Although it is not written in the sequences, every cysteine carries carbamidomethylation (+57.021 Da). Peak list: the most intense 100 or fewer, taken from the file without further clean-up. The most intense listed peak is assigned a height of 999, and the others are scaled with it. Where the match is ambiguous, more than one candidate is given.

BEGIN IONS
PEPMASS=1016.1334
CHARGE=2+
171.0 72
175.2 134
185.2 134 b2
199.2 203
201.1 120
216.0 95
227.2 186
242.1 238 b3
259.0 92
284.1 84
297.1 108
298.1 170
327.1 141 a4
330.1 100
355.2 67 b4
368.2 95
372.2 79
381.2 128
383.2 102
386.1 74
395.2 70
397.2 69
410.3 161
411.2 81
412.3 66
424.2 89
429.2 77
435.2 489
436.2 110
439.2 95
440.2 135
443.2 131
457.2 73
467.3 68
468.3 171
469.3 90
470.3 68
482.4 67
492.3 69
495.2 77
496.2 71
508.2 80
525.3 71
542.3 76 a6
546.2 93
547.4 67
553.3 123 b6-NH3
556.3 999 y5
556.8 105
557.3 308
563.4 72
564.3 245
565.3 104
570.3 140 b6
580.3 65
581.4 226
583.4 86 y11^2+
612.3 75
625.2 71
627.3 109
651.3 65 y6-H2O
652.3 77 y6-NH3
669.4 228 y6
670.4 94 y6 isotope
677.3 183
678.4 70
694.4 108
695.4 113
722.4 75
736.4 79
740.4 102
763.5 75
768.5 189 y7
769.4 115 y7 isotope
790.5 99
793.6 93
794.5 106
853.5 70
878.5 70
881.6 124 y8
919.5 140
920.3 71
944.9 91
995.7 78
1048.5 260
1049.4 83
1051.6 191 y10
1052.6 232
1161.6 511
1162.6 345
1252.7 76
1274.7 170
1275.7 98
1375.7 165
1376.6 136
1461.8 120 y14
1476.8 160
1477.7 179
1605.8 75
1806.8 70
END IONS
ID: ALGLNTPLSLGLIVLPQALK
Est. probability: 0.99
Lower-ranked matches: none found
Modified residues: none
Molecular formula: C95H167N23O25
Precursor error: +0.9 ppm
Share of listed intensity explained: 24%
Protein's organism: Trichodesmium erythraeum
Measured neutral mass: 2030.252 Da

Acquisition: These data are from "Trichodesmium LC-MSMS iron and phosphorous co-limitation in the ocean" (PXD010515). Sample from Trichodesmium erythraeum IMS101. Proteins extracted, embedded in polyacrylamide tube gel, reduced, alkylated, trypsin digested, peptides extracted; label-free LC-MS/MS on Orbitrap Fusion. Conditions of this sample: strain: IMS101. Cleaved with trypsin. The peptides were measured on Orbitrap Fusion. Fragment m/z values are accurate only to about 0.5.